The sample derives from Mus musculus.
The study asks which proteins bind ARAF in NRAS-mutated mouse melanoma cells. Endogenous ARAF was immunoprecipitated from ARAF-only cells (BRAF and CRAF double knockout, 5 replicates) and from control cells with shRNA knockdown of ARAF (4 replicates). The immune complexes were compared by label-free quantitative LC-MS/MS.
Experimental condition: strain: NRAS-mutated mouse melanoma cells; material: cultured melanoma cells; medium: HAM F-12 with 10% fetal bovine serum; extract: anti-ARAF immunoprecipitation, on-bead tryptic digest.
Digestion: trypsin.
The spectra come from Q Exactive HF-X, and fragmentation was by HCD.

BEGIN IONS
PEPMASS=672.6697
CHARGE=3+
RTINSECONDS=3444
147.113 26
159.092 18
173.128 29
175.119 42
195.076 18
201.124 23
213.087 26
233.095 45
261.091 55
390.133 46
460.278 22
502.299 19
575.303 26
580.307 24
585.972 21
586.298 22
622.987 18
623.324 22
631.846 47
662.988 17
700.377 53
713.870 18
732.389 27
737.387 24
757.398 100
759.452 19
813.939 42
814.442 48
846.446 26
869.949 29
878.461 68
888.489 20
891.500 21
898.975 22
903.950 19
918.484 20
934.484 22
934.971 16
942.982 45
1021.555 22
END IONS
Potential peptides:
1. MEEINHLEAAESIAFRR (secure)
Formula: C86H138N26O28S
Precursor error: -1.1 ppm
Matched intensity: 59%
Backbone bonds with an ion: 8 of 16
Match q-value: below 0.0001
Residues whose order the peaks leave open: E8-R16
Peaks accounted for:
int. SI-CO: 173.128
y1: 175.119
int. SI: 201.124
a2: 233.095
b2: 261.091
b3: 390.133
y3-H2O: 460.278
y10^2: 575.303
y11^2: 631.846
y12^2: 700.377
y13^2: 757.398
y14^2: 813.939
y14^2+i: 814.442
y15-NH3^2: 869.949
y15^2: 878.461
y16^2: 942.982